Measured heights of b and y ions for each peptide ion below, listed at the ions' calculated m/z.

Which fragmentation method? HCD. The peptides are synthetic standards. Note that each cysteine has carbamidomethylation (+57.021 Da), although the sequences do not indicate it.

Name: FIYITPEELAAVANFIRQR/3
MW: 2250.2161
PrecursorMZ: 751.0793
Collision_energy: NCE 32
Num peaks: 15
175.12 5 y1
261.16 37 b2
303.18 2 y2
424.22 18 b3
573.33 2 y10^2+
629.87 7 y11^2+
638.35 2 b5
694.39 10 y12^2+
758.92 4 y13^2+
807.44 91 y14^2+
857.97 70 y15^2+
904.51 2 y7
914.51 46 y16^2+
996.04 100 y17^2+
1052.58 3 y18^2+

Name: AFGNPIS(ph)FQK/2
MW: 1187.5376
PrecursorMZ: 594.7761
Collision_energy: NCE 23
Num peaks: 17
147.11 10 y1
219.11 46 b2
275.17 3 y2
276.13 13 b3
390.18 52 b4
400.19 16 y6^2+
422.24 5 y3
457.21 6 y7^2+
485.72 11 y8^2+
487.23 2 b5
559.26 16 y9^2+
589.24 16 y4
600.31 6 b6
799.38 100 y6
913.42 9 y7
970.44 78 y8
1042.44 3 b9

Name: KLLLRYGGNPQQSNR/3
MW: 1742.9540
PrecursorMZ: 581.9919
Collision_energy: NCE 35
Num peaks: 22
175.12 16 y1
242.19 5 b2
289.16 3 y2
355.27 2 b3
365.19 29 y6^2+
376.19 13 y3
451.28 2 b8^2+
504.25 30 y4
508.31 6 b9^2+
556.83 3 b10^2+
620.86 2 b11^2+
632.31 14 y5
638.81 8 y11^2+
695.35 24 y12^2+
729.36 27 y6
751.89 100 y13^2+
808.44 87 y14^2+
900.43 2 y8
901.56 3 b8
957.45 4 y9
1015.60 15 b9
1120.51 5 y10